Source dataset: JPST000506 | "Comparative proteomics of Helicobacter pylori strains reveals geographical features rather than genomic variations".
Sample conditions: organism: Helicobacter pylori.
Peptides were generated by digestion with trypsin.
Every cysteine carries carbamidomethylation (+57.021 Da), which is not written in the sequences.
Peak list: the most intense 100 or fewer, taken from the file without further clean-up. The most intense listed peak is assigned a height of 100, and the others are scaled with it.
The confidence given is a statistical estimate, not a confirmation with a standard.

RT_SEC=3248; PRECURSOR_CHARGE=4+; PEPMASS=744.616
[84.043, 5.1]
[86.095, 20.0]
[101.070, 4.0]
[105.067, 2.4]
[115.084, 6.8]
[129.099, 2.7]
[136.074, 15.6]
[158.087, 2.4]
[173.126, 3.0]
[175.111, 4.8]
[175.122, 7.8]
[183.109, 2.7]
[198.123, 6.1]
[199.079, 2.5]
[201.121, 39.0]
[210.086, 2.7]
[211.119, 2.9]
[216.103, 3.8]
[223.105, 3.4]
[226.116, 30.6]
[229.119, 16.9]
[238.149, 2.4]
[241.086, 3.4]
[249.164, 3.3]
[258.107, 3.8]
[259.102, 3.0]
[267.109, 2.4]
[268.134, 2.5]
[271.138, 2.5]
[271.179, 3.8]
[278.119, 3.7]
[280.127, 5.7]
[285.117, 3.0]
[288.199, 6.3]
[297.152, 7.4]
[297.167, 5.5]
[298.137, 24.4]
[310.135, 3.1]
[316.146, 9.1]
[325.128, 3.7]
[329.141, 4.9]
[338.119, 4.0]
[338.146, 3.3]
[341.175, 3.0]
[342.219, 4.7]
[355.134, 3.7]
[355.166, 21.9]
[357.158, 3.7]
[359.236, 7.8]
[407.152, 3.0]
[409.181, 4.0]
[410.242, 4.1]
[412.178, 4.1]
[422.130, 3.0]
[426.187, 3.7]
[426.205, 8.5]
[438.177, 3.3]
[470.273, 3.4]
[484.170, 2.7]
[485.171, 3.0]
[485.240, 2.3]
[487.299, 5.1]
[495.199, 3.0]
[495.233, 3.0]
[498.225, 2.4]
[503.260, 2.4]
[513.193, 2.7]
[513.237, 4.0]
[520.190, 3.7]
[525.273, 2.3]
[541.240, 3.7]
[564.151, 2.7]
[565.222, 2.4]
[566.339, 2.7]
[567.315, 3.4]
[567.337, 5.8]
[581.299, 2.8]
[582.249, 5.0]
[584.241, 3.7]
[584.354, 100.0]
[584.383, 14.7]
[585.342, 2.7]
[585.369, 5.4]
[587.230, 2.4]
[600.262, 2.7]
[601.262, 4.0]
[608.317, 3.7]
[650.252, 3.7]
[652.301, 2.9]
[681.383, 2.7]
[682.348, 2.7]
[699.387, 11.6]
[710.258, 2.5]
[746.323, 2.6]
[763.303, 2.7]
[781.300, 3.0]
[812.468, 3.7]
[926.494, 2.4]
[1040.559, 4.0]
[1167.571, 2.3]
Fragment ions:
86.095 → Imm-L/I
101.070 → Imm-Q
136.074 → Imm-Y
175.122 → y1
201.121 → a2
229.119 → b2
258.107 → internal QE
259.102 → internal GSN
271.179 → y2-NH3
288.199 → y2
298.137 → b3-H2O
316.146 → b3
342.219 → y3-NH3
359.236 → y3
410.242 → internal PQAL
470.273 → y4-NH3
487.299 → y4
567.315 → y5-NH3
584.354 → y5
681.383 → y6-H2O
682.348 → y6-NH3
699.387 → y6
812.468 → y7
926.494 → y8
1040.559 → y9
1167.571 → y11-NH3
Ranked matches:
1) DLSLPQEASNYLASSQSGSNNIDPQALR	highly likely, 90%
Modified residues: none
Calculated monoisotopic mass: 2974.4268 Da
Bonds covered: 11 of 27
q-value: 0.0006
Order taken from the database: D1-L2, L4-S19